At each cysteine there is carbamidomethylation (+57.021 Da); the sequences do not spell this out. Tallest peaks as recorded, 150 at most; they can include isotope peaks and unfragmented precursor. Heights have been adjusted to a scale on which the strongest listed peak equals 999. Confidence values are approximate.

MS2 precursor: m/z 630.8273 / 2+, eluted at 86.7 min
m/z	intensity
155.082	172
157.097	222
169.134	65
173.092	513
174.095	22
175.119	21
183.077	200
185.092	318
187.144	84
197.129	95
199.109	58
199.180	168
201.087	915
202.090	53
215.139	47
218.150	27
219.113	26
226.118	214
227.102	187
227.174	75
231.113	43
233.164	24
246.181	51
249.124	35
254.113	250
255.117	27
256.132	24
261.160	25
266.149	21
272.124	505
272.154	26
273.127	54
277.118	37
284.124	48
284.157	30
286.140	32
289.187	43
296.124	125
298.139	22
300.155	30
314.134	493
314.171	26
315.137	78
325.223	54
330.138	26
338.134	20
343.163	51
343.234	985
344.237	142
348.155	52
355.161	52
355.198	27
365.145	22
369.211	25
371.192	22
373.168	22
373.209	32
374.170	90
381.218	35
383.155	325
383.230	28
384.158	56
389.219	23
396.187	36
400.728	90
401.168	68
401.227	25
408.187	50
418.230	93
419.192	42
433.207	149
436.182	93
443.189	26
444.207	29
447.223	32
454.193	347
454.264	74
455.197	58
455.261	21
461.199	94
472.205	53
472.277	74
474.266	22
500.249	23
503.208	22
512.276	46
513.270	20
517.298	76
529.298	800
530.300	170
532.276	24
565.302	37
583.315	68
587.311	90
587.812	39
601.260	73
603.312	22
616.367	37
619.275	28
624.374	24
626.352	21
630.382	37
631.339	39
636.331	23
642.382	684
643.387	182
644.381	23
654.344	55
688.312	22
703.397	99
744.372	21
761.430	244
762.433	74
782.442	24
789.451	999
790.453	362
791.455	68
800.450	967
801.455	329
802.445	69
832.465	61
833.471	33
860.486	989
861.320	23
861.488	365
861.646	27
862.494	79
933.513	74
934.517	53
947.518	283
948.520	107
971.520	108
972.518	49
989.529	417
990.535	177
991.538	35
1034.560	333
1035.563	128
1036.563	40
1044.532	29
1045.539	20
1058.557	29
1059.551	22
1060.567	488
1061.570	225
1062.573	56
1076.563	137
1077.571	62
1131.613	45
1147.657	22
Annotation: 246.18 y2 +VK, 343.23 y3 +P, 472.28 y4 +E, 529.30 y5 +G, 642.38 y6 +L, 789.45 y7 +F, 860.49 y8 +A, 989.53 y9 +E, 1060.57 y10 +A, 1131.61 y11 +A, 201.09 b2 +EA, 272.12 b3 +A, 401.17 b4 +E, 472.21 b5 +A, 619.28 b6 +F, 325.22 y3-H2O, 454.26 y4-H2O, 512.28 y5-NH3, 624.37 y6-H2O, 971.52 y9-H2O, 183.08 b2-H2O, 254.11 b3-H2O, 383.16 b4-H2O, 454.19 b5-H2O, 601.26 b6-H2O, 173.09 a2, 444.21 a5, 169.13 internal-PV-CO, 197.13 internal-PV, 199.11 internal-EP-CO, 219.11 internal-AF, 227.10 internal-EP, 233.16 internal-FL-CO, 261.16 internal-FL, 284.12 internal-GEP, 300.16 internal-LGE, 343.16 internal-AAEA, 348.16 internal-EAF, 389.22 internal-AFLG, 419.19 internal-AEAF, 447.22 internal-FLGE, 174.10 a2 iso1, 202.09 b2 iso1, 255.12 b3-H2O iso1, 273.13 b3 iso1, 344.24 y3 iso1, 384.16 b4-H2O iso1, 455.20 b5-H2O iso1, 530.30 y5 iso1, 643.39 y6 iso1, 790.45 y7 iso1, 791.46 y7 iso2, 861.49 y8 iso1, 862.49 y8 iso2, 972.52 y9-H2O iso1, 990.54 y9 iso1, 991.54 y9 iso2, 1061.57 y10 iso1, 1062.57 y10 iso2
Candidates: {"EAAEAFLGEPVK": 0.99}
Modified residues: none; Precursor mass error: +0.2 ppm; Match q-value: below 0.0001; Observed mass: 1259.640 Da

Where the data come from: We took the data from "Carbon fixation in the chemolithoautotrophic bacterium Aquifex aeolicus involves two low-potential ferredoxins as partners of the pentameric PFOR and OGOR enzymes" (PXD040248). Species of origin: Aquifex aeolicus. The sample: strain: VF5; material: cells; medium: SME mineral medium with thiosulfate under H2/CO2; time: late exponential phase; extract: total protein extract (5% SDS), S-Trap digestion. Proteolytic enzyme: trypsin. The instrument in this experiment was Q Exactive; ions were fragmented by HCD.